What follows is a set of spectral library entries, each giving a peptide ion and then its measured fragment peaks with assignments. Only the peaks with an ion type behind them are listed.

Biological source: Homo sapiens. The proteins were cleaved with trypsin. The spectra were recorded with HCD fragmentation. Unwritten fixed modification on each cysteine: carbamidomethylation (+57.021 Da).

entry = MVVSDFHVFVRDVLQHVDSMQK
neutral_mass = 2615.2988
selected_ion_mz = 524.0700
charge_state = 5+
m/z        height     Annotation
================================
110.073    0.64       Imm-H
120.082    0.14       Imm-F
129.104    0.30       y1-H2O
130.088    0.13       y1-NH3
147.114    0.13       y1
159.115    0.08       internal VS-CO
171.151    0.26       internal VV-CO
187.110    0.06       internal VS
199.146    0.06       internal VV
203.123    1.00       a2
209.142    0.11       internal HV-CO
231.118    0.22       b2
237.137    0.11       internal HV
257.142    0.05       internal FH-CO
257.164    0.08       y2-H2O
258.147    0.19       y2-NH3
275.174    0.08       y2
284.126    0.07       internal VSD-H2O
285.137    0.24       internal FH
302.137    0.08       internal VSD
384.206    0.08       internal FHV
400.165    0.07       internal DFH
406.215    0.05       y3
422.707    0.09       y7++
487.198    0.12       internal SDFH
493.248    0.31       y4
600.992    0.07       y15+++
608.276    0.36       y5
646.678    0.11       y16+++
695.700    0.07       y17+++
707.345    0.21       y6
763.054    0.10       y19+++
763.390    0.16       y19+++ isotope
844.406    0.12       y7
851.448    0.15       y14++
900.984    0.14       y15++
Certainty: 99%

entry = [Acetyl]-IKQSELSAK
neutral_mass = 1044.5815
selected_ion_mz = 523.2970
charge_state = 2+
m/z        height     Annotation
================================
101.070    0.06       Imm-Q
102.055    0.05       Imm-E
128.107    0.21       a1
129.102    0.33       y1-H2O
130.086    0.14       y1-NH3
147.113    0.32       y1
201.121    0.04       y2-NH3
218.150    0.07       y2
266.186    0.14       b2-H2O
267.170    0.07       b2-NH3
284.198    0.09       b2
305.183    0.12       y3
345.138    0.05       internal QSE
412.257    0.08       b3
418.266    0.09       y4
445.750    0.05       y8++
514.290    0.21       precursor-H2O++
547.310    0.05       y5
634.338    0.26       y6
744.397    0.11       y7-H2O
762.400    1.00       y7
890.505    0.10       y8
Certainty: 99%

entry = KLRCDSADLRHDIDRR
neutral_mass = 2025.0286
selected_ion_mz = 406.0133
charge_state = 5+
m/z        height     Annotation
================================
166.114    0.21       y2++
175.119    0.07       y1
270.192    0.03       internal LR
280.169    0.36       y4++
314.195    0.02       y2-NH3
328.663    0.07       b5-NH3++
331.221    0.02       y2
337.176    0.02       b5++
337.682    0.02       y5++
360.872    1.00       y8+++
372.178    0.03       b6-NH3++
402.608    0.07       precursor-NH3^5
402.808    0.09       precursor-NH3^5 isotope
403.009    0.05       precursor-NH3^5 2nd isotope
407.701    0.02       b7-NH3++
416.210    0.02       b7++
422.893    0.02       y10+++
429.222    0.05       y3-NH3
432.165    0.02       internal RCD
446.242    0.03       y3
451.904    0.04       y11+++
465.211    0.15       b8-NH3++
473.724    0.12       b8++
490.241    0.02       y12+++
522.278    0.19       internal DLRH
545.250    0.07       internal LRCD
656.318    0.03       b5-NH3
743.351    0.02       b6-NH3
814.393    0.01       b7-NH3
Certainty: 99%

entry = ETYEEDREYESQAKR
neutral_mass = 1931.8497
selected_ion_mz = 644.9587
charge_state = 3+
m/z        height     Annotation
================================
102.056    0.20       a1
136.076    1.00       Imm-Y
175.119    0.18       y1
203.102    0.23       a2
213.087    0.26       b2-H2O
231.098    0.23       b2
241.082    0.14       internal EE-H2O
259.094    0.10       internal EE
293.112    0.17       internal YE
295.176    0.14       y5++
374.251    0.14       y3
376.155    0.11       b3-H2O
502.312    0.10       y4
568.263    0.19       y13+++
583.797    0.15       y9++
589.343    0.32       y5
601.944    0.11       y14+++
638.954    1.00       precursor-H2O+++
641.313    0.30       y10++
696.823    0.10       y11-H2O++
705.834    0.56       y11++
718.385    0.17       y6
761.349    0.18       y12-H2O++
770.355    0.68       y12++
851.886    0.94       y13++
902.408    0.16       y14++
1034.411   0.18       b8-H2O
1197.470   0.09       b9-H2O
Certainty: 99%